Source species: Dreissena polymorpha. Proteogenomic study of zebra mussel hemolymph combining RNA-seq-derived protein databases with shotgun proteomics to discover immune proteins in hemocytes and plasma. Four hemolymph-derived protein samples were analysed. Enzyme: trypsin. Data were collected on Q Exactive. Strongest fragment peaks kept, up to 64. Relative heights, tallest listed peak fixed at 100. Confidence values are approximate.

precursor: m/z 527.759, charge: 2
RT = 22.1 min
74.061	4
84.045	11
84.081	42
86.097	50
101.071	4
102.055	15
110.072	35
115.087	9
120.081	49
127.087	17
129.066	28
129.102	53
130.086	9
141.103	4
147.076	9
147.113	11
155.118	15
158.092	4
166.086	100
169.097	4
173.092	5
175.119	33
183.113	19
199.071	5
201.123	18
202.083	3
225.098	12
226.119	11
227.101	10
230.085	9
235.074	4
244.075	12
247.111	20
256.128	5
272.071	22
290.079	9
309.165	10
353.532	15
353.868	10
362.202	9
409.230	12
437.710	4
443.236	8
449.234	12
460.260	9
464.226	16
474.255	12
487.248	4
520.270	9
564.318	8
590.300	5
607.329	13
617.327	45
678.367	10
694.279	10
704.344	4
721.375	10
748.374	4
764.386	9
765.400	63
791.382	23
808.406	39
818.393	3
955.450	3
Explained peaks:
175.119	y1+ +R
460.260	y3+ +NK(+43.01)
607.329	y4+ +F
721.375	y5+ +N
808.406	y6+ +S
955.450	y7+ +M(+15.99)
247.111	b2+ +VM(+15.99)
158.092	y1-NH3+
443.236	y3-NH3+
590.300	y4-NH3+
704.344	y5-NH3+
791.382	y6-NH3+
183.113	b2-CH4SO+
120.081	imm. F
Candidates:
#1 VM(+15.99)SNFNK(+43.01)R - 90%
Chemical formula: C43H71N15O14S
Backbone bonds with an ion: 6 of 7
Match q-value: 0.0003
Species: Dreissena polymorpha